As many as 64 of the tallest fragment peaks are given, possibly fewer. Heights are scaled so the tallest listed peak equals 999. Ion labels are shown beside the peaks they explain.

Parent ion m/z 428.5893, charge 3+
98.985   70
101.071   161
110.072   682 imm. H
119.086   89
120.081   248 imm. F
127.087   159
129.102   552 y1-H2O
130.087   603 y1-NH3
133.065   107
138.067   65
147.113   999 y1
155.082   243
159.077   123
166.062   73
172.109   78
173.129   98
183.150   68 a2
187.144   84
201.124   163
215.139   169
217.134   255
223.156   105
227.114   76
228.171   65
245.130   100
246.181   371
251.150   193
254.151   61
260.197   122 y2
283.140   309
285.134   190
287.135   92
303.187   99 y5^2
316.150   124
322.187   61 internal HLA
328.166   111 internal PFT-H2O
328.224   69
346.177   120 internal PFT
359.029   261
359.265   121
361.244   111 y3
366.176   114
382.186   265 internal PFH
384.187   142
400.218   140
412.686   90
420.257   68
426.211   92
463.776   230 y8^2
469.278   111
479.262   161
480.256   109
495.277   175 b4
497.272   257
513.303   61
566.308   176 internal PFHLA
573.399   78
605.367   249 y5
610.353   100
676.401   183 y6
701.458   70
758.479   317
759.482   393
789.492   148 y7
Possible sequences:
1) IPFHLAPFTIK 99%
Modifications: none; Elemental formula: C65H98N14O13; Calculated monoisotopic mass: 1282.7438 Da; Error: +1.8 ppm; Explained intensity: 45%; Backbone bonds with an ion: 7 of 10; From protein: Signal transducer and activator of transcription 1 (sta-1, Q9NAD6)

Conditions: The study's record names Caenorhabditis elegans and Homo sapiens. Digest: trypsin. These are HCD spectra acquired on Q Exactive HF.